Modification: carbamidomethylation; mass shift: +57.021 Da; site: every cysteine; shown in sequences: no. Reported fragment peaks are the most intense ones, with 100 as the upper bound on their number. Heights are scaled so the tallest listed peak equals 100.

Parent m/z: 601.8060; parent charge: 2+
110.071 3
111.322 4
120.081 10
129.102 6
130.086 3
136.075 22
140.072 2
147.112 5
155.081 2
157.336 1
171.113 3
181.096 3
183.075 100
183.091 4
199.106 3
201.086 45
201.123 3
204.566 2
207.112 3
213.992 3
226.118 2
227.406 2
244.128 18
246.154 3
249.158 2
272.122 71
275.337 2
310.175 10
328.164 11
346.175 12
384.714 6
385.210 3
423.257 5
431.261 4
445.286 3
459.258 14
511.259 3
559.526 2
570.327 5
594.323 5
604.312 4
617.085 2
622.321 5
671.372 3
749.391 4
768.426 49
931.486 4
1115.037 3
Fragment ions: y1 +K (147.112), y6 (671.372), y7 +P (768.426), y7²⁺ (384.714), y8 +Y (931.486), b2 +[Carbamyl]-VE (272.122), y1-H2O (129.102), y1-NH3 (130.086), a2 (244.128), internal-PDPIAQ (622.321), Y immonium (136.075)
Peptide matches:
  [Carbamyl]-VEYPDPIAQK	probable, 90%
Precursor mass error: -0.4 ppm; Protein: Exportin-T (XPOT, O43592); Position in protein: 834-843; Taxon: Homo sapiens; Residues whose order the peaks leave open: V1-E2, D5-Q9

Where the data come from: Sampled organism(s): Homo sapiens. For these spectra the fragmentation method was HCD.